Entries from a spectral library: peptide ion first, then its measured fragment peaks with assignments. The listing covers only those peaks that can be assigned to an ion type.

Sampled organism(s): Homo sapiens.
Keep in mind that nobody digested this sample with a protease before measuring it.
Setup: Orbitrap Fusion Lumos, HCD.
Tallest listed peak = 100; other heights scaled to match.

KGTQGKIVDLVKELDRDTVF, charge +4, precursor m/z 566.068
120.081 69 imm F
166.086 100 y(1)
328.185 9 int IVD
464.264 13 b(9)²⁺
520.806 10 b(10)²⁺
561.813 46 prec-NH3⁴⁺
562.064 51 prec-NH3⁴⁺ M+1
600.348 18 b(6)
632.688 12 b(17)³⁺
666.370 30 b(18)³⁺
666.705 51 b(18)³⁺ M+1
667.864 13 y(11)²⁺
690.399 27 b(13)-NH3²⁺
699.397 34 b(19)³⁺
711.724 29 y(19)³⁺
713.425 9 b(7)
725.379 19 y(12)²⁺
752.354 15 y(6)
774.914 19 y(13)²⁺
775.419 22 y(13)²⁺ M+1
865.440 22 y(7)
990.549 9 b(18)-NH3²⁺
994.480 36 y(8)
999.051 12 b(18)²⁺
1122.573 12 y(9)
Assignment confidence: secure

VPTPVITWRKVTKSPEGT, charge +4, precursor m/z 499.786
120.065 18 y(1)
159.076 14 y(2)-H2O
169.133 26 a(2)
171.113 54 int PT-CO
177.087 10 y(2)
197.128 27 b(2)
199.107 51 int PT
215.139 8 int IT
298.175 8 b(3)
395.229 8 b(4)
403.182 12 y(4)
475.018 10 y(17)⁴⁺
475.269 17 y(17)⁴⁺ M+1
475.520 10 y(17)⁴⁺ M+2
490.214 9 y(5)
494.297 11 b(5)
566.988 75 y(15)³⁺
600.671 20 y(16)³⁺
633.020 10 y(17)³⁺
633.356 17 y(17)³⁺ M+1
644.853 12 y(11)²⁺
695.377 40 y(12)²⁺
719.357 6 y(7)
742.914 8 y(13)-H2O²⁺
751.919 47 y(13)²⁺
801.454 22 y(14)²⁺
840.973 13 y(15)-H2O²⁺
841.476 15 y(15)-H2O²⁺ M+1
849.979 100 y(15)²⁺
900.504 10 y(16)²⁺
Assignment confidence: secure

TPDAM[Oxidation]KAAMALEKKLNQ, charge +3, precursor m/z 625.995
130.050 15 y(1)-NH3
147.076 35 y(1)
171.113 32 a(2)
199.107 22 b(2)
261.119 15 y(2)
314.134 12 b(3)
401.691 10 b(8)²⁺
436.764 13 y(7)²⁺
472.283 12 y(8)²⁺
502.298 14 y(4)
502.729 9 b(10)²⁺
559.961 20 y(15)³⁺
592.310 100 y(16)³⁺
604.660 71 prec-CH4SO³⁺
608.838 9 y(11)²⁺
619.990 33 prec-H2O³⁺
630.393 31 y(5)
672.887 10 y(12)²⁺
673.385 12 y(12)²⁺ M+1
742.413 10 y(6)-NH3
749.922 9 y(14)-CH4SO²⁺
759.436 48 y(6)
781.921 20 y(14)²⁺
802.376 14 b(8)
807.436 19 y(15)-CH4SO²⁺
839.435 39 y(15)²⁺
865.450 15 b(16)²⁺
872.520 37 y(7)
887.962 13 y(16)²⁺
943.559 23 y(8)
1004.446 10 b(10)
Assignment confidence: secure